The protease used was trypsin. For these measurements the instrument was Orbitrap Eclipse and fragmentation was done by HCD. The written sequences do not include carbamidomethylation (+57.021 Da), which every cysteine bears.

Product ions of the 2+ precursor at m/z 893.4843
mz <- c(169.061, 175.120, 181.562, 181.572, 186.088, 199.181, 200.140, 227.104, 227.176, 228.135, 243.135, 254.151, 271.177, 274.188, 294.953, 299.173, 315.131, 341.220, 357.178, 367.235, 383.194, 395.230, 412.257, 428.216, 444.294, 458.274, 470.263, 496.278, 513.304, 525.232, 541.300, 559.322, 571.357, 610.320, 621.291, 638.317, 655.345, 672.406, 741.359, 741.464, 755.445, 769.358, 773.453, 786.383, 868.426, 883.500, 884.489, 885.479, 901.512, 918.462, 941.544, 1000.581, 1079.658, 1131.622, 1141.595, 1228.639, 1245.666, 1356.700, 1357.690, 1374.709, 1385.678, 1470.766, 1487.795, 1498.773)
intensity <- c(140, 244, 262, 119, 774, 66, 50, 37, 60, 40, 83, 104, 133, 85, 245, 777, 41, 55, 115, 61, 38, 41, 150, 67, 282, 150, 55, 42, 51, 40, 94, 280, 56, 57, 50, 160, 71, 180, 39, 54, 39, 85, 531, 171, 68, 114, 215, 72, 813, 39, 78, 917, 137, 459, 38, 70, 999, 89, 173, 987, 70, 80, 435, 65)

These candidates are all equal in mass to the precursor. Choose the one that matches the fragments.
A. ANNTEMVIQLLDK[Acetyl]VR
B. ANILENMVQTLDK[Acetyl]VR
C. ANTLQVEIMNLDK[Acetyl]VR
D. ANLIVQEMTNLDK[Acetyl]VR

(B)
Matched b and y ions stand at 6 for A, 18 for B, 6 for C and 11 for D.

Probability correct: 99%
Peak assignments:
169.061	b2-NH3
175.120	y1
186.088	b2
199.181	int IL-CO
200.140	int NI-CO
227.176	int IL
228.135	int NI
243.135	int LE
271.177	a3
274.188	y2
299.173	b3
341.220	int NIL
357.178	int LEN
395.230	b4-NH3
412.257	b4
444.294	y3
470.263	int NILE
513.304	a5
541.300	b5
559.322	y4
638.317	b6-NH3
655.345	b6
672.406	y5
755.445	y6-H2O
769.358	b7-NH3
773.453	y6
786.383	b7
868.426	b8-NH3
883.500	y7-H2O
901.512	y7
1000.581	y8
1131.622	y9
1228.639	y10-NH3
1245.666	y10
1356.700	y11-H2O
1357.690	y11-NH3
1374.709	y11
1470.766	y12-NH3
1487.795	y12